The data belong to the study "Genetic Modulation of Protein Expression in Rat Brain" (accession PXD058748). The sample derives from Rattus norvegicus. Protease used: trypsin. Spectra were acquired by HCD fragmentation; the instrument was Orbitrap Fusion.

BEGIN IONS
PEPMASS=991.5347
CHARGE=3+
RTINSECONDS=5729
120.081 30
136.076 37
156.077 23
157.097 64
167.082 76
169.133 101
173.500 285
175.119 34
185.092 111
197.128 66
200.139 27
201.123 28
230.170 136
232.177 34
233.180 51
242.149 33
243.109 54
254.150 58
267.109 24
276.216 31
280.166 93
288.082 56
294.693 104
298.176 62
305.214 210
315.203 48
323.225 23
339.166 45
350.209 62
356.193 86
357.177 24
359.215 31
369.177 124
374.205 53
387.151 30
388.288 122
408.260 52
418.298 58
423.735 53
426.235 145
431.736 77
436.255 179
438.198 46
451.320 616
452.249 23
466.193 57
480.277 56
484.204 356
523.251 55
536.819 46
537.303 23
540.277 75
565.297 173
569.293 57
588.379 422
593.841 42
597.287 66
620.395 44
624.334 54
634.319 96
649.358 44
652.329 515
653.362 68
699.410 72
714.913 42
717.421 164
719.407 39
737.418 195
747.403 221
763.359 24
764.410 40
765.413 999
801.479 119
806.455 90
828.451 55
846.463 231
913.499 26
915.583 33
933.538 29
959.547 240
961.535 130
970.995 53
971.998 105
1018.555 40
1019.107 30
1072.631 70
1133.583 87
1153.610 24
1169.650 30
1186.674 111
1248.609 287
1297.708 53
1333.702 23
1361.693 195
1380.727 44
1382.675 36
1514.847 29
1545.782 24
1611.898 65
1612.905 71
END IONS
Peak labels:
451.320 y1
588.379 y2
294.693 y2++
717.421 y3
359.215 y3++
846.463 y4
423.735 y4++
959.547 y5
480.277 y5++
1072.631 y6
536.819 y6++
1186.674 y7
593.841 y7++
1514.847 y10
1611.898 y11
806.455 y11++
436.255 b1
565.297 b2
652.329 b3
765.413 b4
961.535 b6
1018.555 b7
1133.583 b8
1248.609 b9
1361.693 b10
1545.782 b12
699.410 y3-H2O
350.209 y3-H2O++
828.451 y4-H2O
1169.650 y7-NH3
1297.708 y8-NH3
649.358 y8-NH3++
634.319 b3-H2O
747.403 b4-H2O
408.260 a1
537.303 a2
624.334 a3
737.418 a4
933.538 a6
1333.702 a10
157.097 internal VG
167.082 internal PS-H2O
169.133 internal PV-CO
185.092 internal PS
197.128 internal PV
201.123 internal SL
242.149 internal LQ
243.109 internal QN
254.150 internal PVG
267.109 internal EH
280.166 internal SLP-H2O
288.082 internal GDD
298.176 internal SLP
356.193 internal LQN
369.177 internal PVGD
387.151 internal VGDD
426.235 internal PSLQ
484.204 internal PVGDD
540.277 internal PSLQN
597.287 internal PVGDDL
653.362 internal PSLQNL
305.214 cleaved tag
1612.905 y11 iso1
Top candidate: [TMTpro]-MESLPVGDDLPSLQNLLEEHK[TMTpro]
Confidence: 0.99
PTMs: a TMTpro tag on the N-terminus and a TMTpro tag on K21; Chemical formula: C118[13C]14H216N28[15N]4O42S; Calculated mass: 2971.5822 Da; Mass error: +0.0 ppm; Explained intensity: 80%; Backbone bonds with an ion: 18 of 20; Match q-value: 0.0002; Protein's organism: Rattus norvegicus; Order not fixed by the main ion series: P5-V6, L13-Q14